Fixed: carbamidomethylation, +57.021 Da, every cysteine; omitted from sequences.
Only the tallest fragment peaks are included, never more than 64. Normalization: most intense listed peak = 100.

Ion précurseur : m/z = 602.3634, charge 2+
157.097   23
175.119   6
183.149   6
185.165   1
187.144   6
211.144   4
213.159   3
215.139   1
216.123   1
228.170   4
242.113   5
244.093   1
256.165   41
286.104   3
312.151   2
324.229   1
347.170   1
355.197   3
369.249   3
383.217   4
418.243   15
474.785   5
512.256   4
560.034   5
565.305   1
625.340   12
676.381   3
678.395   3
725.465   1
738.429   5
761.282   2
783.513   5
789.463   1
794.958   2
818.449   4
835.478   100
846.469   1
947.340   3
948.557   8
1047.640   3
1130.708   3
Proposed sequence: (carb)-LVIPILEAHR [confident, 99%]
PTMs: carbamylation on the N-terminus
Calculated monoisotopic mass: 1202.7135 Da
Precursor mass error: -1.1 ppm
Matched intensity: 82%
Bond coverage: 8 of 9
Protein match: Dedicator of cytokinesis protein 8 (DOCK8, Q8NF50)
Position in protein: 1754-1763
Taxon: Homo sapiens
Residues the ladder does not order: A8-H9
Ions assigned: 157.097 -> b1 | 175.119 -> y1 | 183.149 -> int IP-CO | 185.165 -> int VI-CO | 211.144 -> int IP | 213.159 -> int VI | 228.170 -> a2 | 256.165 -> b2 | 324.229 -> int IPI | 369.249 -> b3 | 383.217 -> y3 | 418.243 -> y7++ | 474.785 -> y8++ | 512.256 -> y4 | 625.340 -> y5 | 738.429 -> y6 | 818.449 -> y7-NH3 | 835.478 -> y7 | 948.557 -> y8 | 1047.640 -> y9

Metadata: The origin of the sample is Homo sapiens. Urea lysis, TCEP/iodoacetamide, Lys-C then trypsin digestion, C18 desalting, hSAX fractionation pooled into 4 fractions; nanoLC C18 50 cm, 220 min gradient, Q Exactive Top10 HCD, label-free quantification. Experimental condition: strain: NB4; material: cells; medium: RPMI-1640; method: label-free nanoLC-MS/MS, Q Exactive, Top10 HCD. Proteins were subjected to digestion with trypsin. Which fragmentation method? HCD.